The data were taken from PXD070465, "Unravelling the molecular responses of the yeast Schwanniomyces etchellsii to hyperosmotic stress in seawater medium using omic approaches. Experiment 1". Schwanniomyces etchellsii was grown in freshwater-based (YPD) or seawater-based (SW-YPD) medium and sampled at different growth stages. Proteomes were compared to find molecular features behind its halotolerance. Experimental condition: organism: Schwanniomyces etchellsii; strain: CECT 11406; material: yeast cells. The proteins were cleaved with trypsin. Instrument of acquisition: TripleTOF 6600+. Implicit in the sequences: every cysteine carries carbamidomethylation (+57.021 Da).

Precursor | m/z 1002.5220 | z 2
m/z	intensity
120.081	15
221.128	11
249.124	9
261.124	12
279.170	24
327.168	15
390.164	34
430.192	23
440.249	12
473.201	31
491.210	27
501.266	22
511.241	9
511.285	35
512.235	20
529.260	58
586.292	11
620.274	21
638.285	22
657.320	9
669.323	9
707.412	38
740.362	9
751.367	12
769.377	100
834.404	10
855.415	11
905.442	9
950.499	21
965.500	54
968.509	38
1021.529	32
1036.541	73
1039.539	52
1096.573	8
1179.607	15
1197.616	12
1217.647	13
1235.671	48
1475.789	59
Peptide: TVDNVPQTLAPVPYETFI [fairly high, 90%]
PTMs: none
Matched intensity: 84%
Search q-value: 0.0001
Order not fixed by the main ion series: T1-N4, P6-T8, P11-V12, P13-T16, F17-I18
Fragment matches: 120.081 immonium F | 221.128 int TF-CO | 249.124 int TF | 261.124 int PY | 279.170 y2 | 327.168 int PQT | 390.164 int PYE | 430.192 b4 | 440.249 int PQTL | 491.210 int PYET | 501.266 a5 | 511.241 b5-H2O | 511.285 int PQTLA | 512.235 b5-NH3 | 529.260 b5 | 586.292 int PVPYE | 638.285 int PYETF | 751.367 y6-H2O | 769.377 y6 | 855.415 b8 | 950.499 b9-H2O | 965.500 y8 | 968.509 b9 | 1021.529 b10-H2O | 1036.541 y9 | 1039.539 b10 | 1217.647 b12-H2O | 1235.671 b12 | 1475.789 y13